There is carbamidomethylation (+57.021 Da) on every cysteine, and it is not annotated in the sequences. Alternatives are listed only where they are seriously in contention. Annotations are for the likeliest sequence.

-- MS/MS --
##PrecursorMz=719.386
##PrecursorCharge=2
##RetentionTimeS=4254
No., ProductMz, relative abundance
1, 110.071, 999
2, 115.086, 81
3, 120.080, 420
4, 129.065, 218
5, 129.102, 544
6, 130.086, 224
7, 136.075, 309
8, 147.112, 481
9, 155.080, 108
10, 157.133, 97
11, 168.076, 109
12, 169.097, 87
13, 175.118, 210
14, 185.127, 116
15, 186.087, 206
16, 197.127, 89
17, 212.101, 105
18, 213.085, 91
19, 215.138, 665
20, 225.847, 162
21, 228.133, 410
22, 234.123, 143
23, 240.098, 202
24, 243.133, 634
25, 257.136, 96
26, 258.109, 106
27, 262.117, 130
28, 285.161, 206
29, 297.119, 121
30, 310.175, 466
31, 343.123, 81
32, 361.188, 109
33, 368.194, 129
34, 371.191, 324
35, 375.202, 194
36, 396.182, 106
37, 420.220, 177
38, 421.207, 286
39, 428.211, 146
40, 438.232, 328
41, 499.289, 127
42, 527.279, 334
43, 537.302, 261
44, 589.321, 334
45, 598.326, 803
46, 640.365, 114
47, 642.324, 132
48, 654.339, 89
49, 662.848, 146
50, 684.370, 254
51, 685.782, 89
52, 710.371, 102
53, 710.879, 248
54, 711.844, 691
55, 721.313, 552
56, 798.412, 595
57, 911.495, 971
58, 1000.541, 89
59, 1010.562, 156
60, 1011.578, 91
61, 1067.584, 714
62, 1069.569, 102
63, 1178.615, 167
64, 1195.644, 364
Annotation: 147.112 y1 +K; 310.175 y2 +Y; 438.232 y3 +Q; 537.302 y4 +V; 684.370 y5 +F; 798.412 y6 +N; 911.495 y7 +L; 1010.562 y8 +V; 1067.584 y9 +G; 1195.644 y10 +Q; 598.326 y10++; 662.848 y11++ +E; 243.133 b2 +IE; 371.191 b3 +Q; 428.211 b4 +G; 527.279 b5 +V; 640.365 b6 +L; 1000.541 b9 +NFV; 129.102 y1-H2O; 130.086 y1-NH3; 420.220 y3-H2O; 421.207 y3-NH3; 1178.615 y10-NH3; 654.339 y11-NH3++; 215.138 a2; 499.289 a5; 710.879 p-NH3++; 186.087 int(QG); 228.133 int(LN); 234.123 int(NF-CO); 240.098 int(EQ-H2O); 258.109 int(EQ); 262.117 int(NF); 361.188 int(NFV); 375.202 int(LNF); 120.080 F immonium; 136.075 Y immonium
Likeliest peptide: IEQGVLNFVQYK
Certainty: very high
Modifications: none
Elemental formula: C67H104N16O19
Calculated mass: 1436.7664 Da
Protein match: Histone acetyltransferase KAT2A (KAT2A, Q92830)
Residues: 231-242
Specificity: one end was not made by the enzyme

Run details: organism=Homo sapiens. Sample details: strain: Expi293F; material: purified recombinant PBAF complex bound to acetylated nucleosome; treatment: DSS cross-linking with ADP-BeF3. Digestion was done with trypsin. The peptide ions were fragmented by HCD; the mass spectrometer was Q Exactive.